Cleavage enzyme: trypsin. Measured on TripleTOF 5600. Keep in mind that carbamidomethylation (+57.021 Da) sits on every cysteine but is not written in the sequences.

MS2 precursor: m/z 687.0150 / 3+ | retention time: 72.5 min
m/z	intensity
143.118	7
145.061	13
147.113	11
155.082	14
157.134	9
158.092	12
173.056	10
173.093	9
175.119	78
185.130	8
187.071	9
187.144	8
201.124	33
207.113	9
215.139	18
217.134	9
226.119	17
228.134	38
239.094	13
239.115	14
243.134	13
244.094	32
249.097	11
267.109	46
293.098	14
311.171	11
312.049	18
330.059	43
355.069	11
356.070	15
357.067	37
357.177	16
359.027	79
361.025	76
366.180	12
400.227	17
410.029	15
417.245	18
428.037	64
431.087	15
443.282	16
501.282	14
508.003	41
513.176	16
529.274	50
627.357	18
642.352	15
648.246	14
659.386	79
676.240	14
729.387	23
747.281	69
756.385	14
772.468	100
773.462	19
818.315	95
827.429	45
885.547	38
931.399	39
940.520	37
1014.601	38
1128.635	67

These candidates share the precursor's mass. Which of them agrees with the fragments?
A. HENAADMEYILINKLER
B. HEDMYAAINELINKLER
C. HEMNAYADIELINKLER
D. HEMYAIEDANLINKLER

Answer: B
In terms of matched b and y ions, the counts are 7 for A, 14 for B, 8 for C and 7 for D.

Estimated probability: 99%
Interpreted peaks: 772.47 = y6, 818.32 = b7, 659.39 = y5, 175.12 = y1, 747.28 = b6, 1128.64 = y9, 267.11 = b2, 931.40 = b8, 1014.60 = y8, 228.13 = int(IN), 885.55 = y7, 244.09 = int(NE), 417.25 = y3, 215.14 = int(EL-CO), 513.18 = b4, 357.18 = int(INE), 443.28 = y7²⁺, 642.35 = y5-NH3, 648.25 = a5, 676.24 = b5, 239.12 = a2, 243.13 = int(EL), 158.09 = y1-NH3, 249.10 = b2-H2O, 157.13 = int(AI-CO), 185.13 = int(AI)